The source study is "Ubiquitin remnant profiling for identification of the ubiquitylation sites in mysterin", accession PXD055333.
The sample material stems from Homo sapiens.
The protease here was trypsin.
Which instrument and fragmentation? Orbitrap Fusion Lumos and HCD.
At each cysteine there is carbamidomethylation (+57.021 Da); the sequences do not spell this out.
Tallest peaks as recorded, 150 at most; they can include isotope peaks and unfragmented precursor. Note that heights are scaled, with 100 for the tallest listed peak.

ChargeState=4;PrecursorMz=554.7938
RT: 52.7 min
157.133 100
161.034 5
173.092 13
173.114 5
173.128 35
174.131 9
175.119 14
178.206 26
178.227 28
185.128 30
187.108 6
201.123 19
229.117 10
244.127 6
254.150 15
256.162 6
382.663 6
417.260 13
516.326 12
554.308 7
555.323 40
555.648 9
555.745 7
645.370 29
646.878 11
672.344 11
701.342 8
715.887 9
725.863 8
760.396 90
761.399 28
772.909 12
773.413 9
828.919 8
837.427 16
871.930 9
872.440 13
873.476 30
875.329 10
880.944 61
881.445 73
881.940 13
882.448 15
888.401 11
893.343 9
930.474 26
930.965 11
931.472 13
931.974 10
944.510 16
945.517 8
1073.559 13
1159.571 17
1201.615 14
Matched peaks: y1 (175.12), y2 (417.26), y3 (516.33), y4 (645.37), y5 (760.40), y6 (873.48), y7 (944.51), y8 (1073.56), y9 (1201.62), y11^2 (715.89), y12^2 (772.91), y13^2 (837.43), y14^2 (880.94), y15^2 (930.47), b2 (185.13), b3 (256.16), b7 (672.34), y13-NH3^2 (828.92), y14-H2O^2 (871.93), y14-NH3^2 (872.44), a2 (157.13), int. AT (173.09), int. TV-CO (173.13), int. VS (187.11), int. TV (201.12), int. ID (229.12), int. TV-CO 13C (174.13), y5 13C (761.40), y12^2 13C (773.41), y14^2 13C (881.45), y14^2 13C2 (881.94), y14^2 13C3 (882.45), y7 13C (945.52)
Proposed sequence: AIATVSENTKQEAIDEVK(gg)R (very high, 99%)
Modified residues: a diglycine remnant of ubiquitin on K18
Monoisotopic mass: 2215.1444 Da
Error: +0.7 ppm
Matched intensity: 75%
Bonds covered: 16 of 18
Protein match: Rab GTPase-binding effector protein 1 (RABEP1, Q15276)
Protein positions: 90-108
Species: Homo sapiens